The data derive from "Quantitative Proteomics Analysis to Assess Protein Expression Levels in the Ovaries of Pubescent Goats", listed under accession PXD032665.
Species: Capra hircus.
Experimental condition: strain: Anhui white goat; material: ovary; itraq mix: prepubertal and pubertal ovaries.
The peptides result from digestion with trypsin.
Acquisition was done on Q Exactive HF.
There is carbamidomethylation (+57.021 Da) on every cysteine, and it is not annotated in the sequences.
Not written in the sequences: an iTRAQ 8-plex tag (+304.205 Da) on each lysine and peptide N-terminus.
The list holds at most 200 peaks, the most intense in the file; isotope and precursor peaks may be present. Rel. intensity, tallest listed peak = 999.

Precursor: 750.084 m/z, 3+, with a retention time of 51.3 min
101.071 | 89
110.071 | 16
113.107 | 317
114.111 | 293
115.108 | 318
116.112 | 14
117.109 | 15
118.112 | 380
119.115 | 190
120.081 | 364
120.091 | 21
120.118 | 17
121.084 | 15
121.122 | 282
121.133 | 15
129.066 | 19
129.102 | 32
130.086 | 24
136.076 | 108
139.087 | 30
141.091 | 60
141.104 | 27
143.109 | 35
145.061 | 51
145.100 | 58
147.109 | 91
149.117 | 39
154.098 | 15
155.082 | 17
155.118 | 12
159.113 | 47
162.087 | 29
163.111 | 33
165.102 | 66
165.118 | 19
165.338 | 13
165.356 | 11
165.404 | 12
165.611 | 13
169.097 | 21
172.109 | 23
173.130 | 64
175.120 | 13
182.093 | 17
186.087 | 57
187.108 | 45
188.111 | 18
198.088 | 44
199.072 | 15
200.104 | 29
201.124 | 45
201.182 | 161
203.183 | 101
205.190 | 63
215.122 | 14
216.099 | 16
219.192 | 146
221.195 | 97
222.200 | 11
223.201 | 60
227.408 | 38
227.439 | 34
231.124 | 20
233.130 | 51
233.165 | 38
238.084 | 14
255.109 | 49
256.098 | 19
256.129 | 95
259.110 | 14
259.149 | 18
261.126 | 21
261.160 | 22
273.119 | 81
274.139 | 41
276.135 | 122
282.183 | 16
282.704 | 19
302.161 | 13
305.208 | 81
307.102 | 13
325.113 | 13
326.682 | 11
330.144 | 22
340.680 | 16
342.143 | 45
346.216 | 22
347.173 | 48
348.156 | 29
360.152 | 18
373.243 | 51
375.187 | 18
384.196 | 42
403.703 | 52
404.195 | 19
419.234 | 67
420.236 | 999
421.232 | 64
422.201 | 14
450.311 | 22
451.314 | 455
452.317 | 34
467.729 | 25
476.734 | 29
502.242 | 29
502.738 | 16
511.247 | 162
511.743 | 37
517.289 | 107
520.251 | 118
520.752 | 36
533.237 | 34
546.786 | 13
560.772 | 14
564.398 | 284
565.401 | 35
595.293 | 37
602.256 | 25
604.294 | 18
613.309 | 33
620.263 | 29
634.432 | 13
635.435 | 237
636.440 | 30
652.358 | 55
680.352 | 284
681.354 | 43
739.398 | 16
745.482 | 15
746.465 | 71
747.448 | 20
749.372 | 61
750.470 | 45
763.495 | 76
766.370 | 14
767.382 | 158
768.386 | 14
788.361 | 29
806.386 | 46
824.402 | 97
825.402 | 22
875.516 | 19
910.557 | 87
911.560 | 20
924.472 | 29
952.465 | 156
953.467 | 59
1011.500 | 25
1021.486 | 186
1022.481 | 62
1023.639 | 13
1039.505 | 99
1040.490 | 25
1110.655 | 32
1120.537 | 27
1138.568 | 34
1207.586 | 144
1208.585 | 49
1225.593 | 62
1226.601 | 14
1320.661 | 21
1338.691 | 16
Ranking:
1. DPYSGQSVSLFQALK (0.99)
Chemical formula: C88[13C]14H162N24[15N]2O30; Explained intensity: 67%; Precursor neutral mass: 2247.230 Da; Order taken from the database: none
Annotation:
451.314,y1+
564.398,y2+
282.704,y2++
635.435,y3+
763.495,y4+
910.557,y5+
1023.639,y6+
420.236,b1+
517.289,b2+
680.352,b3+
767.382,b4+
824.402,b5+
952.465,b6+
1039.505,b7+
1138.568,b8+
1225.593,b9+
1338.691,b10+
745.482,y4-H2O+
746.465,y4-NH3+
806.386,b5-H2O+
1021.486,b7-H2O+
1120.537,b8-H2O+
1207.586,b9-H2O+
1320.661,b10-H2O+
652.358,a3+
924.472,a6+
1011.500,a7+
145.061,internal-SG
159.113,internal-SV-CO
169.097,internal-SV-H2O
186.087,internal-GQ
187.108,internal-SV
198.088,internal-QS-H2O
200.104,internal-QA
201.124,internal-SL
216.099,internal-QS
233.165,internal-LF-CO
255.109,internal-SGQ-H2O
256.129,internal-SVS-H2O
261.160,internal-LF
273.119,internal-SGQ
274.139,internal-SVS
276.135,internal-FQ
330.144,internal-PYS-H2O
348.156,internal-PYS
360.152,internal-SGQS
620.263,internal-PYSGQS
101.071,Imm-Q
136.076,Imm-Y
305.208,whole tag
113.107,reporter
114.111,reporter
115.108,reporter
116.112,reporter
117.109,reporter
118.112,reporter
119.115,reporter
120.118,reporter
121.122,reporter
452.317,y1+ 13C
565.401,y2+ 13C
636.440,y3+ 13C
681.354,b3+ 13C
768.386,b4+ 13C
825.402,b5+ 13C
911.560,y5+ 13C
953.467,b6+ 13C
1022.481,b7-H2O+ 13C
1208.585,b9-H2O+ 13C
1226.601,b9+ 13C